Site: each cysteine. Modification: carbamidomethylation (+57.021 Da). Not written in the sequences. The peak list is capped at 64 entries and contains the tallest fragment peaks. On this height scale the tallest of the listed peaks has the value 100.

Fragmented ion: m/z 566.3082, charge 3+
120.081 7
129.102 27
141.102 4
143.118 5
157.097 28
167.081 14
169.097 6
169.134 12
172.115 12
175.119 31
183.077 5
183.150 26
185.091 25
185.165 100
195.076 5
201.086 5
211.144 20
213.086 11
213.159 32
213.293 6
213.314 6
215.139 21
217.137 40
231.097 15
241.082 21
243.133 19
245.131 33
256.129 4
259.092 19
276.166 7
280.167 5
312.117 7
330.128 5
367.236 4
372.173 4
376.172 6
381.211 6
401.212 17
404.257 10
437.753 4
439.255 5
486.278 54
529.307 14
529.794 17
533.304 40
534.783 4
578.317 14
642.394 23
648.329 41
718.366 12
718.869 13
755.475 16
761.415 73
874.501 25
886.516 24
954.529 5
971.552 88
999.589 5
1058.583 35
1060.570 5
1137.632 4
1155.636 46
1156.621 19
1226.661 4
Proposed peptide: VLEEAPSPLLDEKTR (99%)
Mods: none | Calculated monoisotopic mass: 1695.9043 Da | Precursor error: -0.9 ppm | Bond coverage: 12 of 14 | Neutral mass: 1695.903 Da | Order taken from the database: V1-L2
Peak assignments:
175.119,y_1
276.166,y_2
404.257,y_3
533.304,y_4
648.329,y_5
761.415,y_6
381.211,y_6^2+
874.501,y_7
437.753,y_7^2+
971.552,y_8
486.278,y_8^2+
1058.583,y_9
529.794,y_9^2+
1155.636,y_10
578.317,y_10^2+
1226.661,y_11
213.159,b_2
954.529,y_8-NH3
1137.632,y_10-H2O
185.165,a_2
141.102,int(AP-CO)
157.097,int(PS-CO)
167.081,int(PS-H2O)
169.097,int(AP)
183.077,int(EA-H2O)
183.150,int(PL-CO)
185.091,int(PS)
201.086,int(EA)
211.144,int(PL)
215.139,int(LE-CO)
231.097,int(EE-CO)
241.082,int(EE-H2O)
243.133,int(LE)
256.129,int(APS)
259.092,int(EE)
312.117,int(EEA-H2O)
330.128,int(EEA)
372.173,int(LEE)
439.255,int(PLLD)

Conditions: Taxonomy: Hyphomicrobium sp. MC8b. Experimental condition: strain: MC8b; material: cells; medium: mineral minimal medium; time: exponential phase; genome: PRJEB40967. The digestion used trypsin. Analysis was carried out on Q Exactive HF.